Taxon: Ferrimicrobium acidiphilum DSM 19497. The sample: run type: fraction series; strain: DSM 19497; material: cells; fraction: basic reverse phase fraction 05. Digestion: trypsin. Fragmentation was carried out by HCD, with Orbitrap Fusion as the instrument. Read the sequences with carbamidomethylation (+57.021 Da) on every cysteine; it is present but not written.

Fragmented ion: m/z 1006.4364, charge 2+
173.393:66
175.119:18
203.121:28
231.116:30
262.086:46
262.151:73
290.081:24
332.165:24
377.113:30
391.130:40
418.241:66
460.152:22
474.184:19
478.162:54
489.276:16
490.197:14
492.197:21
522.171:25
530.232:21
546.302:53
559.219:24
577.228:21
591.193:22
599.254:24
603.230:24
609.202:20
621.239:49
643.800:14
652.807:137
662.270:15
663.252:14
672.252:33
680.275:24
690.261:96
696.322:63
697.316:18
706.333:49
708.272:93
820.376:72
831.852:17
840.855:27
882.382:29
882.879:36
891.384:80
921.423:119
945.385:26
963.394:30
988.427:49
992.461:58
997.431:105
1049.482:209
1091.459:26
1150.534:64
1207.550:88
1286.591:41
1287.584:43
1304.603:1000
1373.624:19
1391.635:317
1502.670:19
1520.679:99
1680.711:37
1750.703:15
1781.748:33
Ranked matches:
1. VMTCESPGTGATNCGAGVSR 99%
PTMs: only the fixed ones; Calculated monoisotopic mass: 2010.8557 Da; Share of listed intensity explained: 91%; Cleavages seen: 17 of 19; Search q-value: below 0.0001; Protein match: Periplasmic oligopeptide-binding protein (oppA, A0A0D8FXN5); Position in protein: 440-459; Residues whose order the peaks leave open: V1-M2, G17-V18
Peaks accounted for:
173.393:66 "none"
175.119:18 "y1"
203.121:28 "a2"
231.116:30 "b2"
262.086:46 "internal-TC"
262.151:73 "y2"
290.081:24 "internal-CE"
332.165:24 "b3"
377.113:30 "internal-CES"
391.130:40 "internal-TCE"
418.241:66 "y4"
460.152:22 "none"
474.184:19 "b4-H2O"
478.162:54 "internal-TCES"
489.276:16 "y5"
490.197:14 "none"
492.197:21 "b4"
522.171:25 "internal-MTCE"
530.232:21 "none"
546.302:53 "y6"
559.219:24 "none"
577.228:21 "none"
591.193:22 "none"
599.254:24 "none"
603.230:24 "b5-H2O"
609.202:20 "none"
621.239:49 "b5"
643.800:14 "y14-H2O^2"
652.807:137 "y14^2"
662.270:15 "none"
663.252:14 "none"
672.252:33 "none"
680.275:24 "a6"
690.261:96 "b6-H2O"
696.322:63 "y15^2"
697.316:18 "none"
706.333:49 "y7"
708.272:93 "b6"
820.376:72 "y8"
831.852:17 "y17-H2O^2"
840.855:27 "y17^2"
882.382:29 "y18-H2O^2"
882.879:36 "y18-NH3^2"
891.384:80 "y18^2"
921.423:119 "y9"
945.385:26 "b9-H2O"
963.394:30 "b9"
988.427:49 "none"
992.461:58 "y10"
997.431:105 "prec-H2O^2"
1049.482:209 "y11"
1091.459:26 "b11"
1150.534:64 "y12"
1207.550:88 "y13"
1286.591:41 "y14-H2O"
1287.584:43 "y14-NH3"
1304.603:1000 "y14"
1373.624:19 "y15-H2O"
1391.635:317 "y15"
1502.670:19 "y16-H2O"
1520.679:99 "y16"
1680.711:37 "y17"
1750.703:15 "none"
1781.748:33 "y18"